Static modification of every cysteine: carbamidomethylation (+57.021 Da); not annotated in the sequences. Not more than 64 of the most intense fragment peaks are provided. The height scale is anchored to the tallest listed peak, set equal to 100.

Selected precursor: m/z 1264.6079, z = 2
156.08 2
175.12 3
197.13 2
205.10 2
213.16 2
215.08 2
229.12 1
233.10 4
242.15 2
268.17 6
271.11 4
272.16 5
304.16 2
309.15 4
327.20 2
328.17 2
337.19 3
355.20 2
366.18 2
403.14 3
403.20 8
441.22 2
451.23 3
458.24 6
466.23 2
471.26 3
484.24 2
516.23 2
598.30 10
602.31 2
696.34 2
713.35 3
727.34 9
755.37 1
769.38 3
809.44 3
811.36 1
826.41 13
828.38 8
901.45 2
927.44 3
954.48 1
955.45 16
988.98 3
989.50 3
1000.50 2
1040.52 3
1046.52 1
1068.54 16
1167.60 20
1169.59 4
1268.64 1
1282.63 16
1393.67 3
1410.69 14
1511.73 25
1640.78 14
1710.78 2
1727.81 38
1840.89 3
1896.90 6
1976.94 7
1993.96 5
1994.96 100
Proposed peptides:
1. MTIGMPGLSETQDVIEVEFFER - 99%
Mods: none
Elemental formula: C111H174N26O37S2
Monoisotopic mass: 2527.1975 Da
Precursor mass error: +1.5 ppm
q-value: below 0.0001
Residues the ladder does not order: M1-T2, I3-G4, P6-G7
Explained peaks:
175.12  y1
205.10  a2
213.16  internal-VI
215.08  b2-H2O
229.12  internal-EV
233.10  b2
268.17  internal-PGL
272.16  internal-TIG
304.16  y2
328.17  b3-H2O
355.20  internal-PGLS
403.20  b4
451.23  y3
484.24  internal-PGLSE
516.23  b5-H2O
598.30  y4
727.34  y5
826.41  y6
955.45  y7
988.98  y17-H2O++
1068.54  y8
1167.60  y9
1282.63  y10
1393.67  y11-NH3
1410.69  y11
1511.73  y12
1640.78  y13
1710.78  y14-NH3
1727.81  y14
1840.89  y15
1994.96  y17

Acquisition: Source organism: Staphylococcus aureus. The protease used was trypsin. The data come from Orbitrap Fusion Lumos.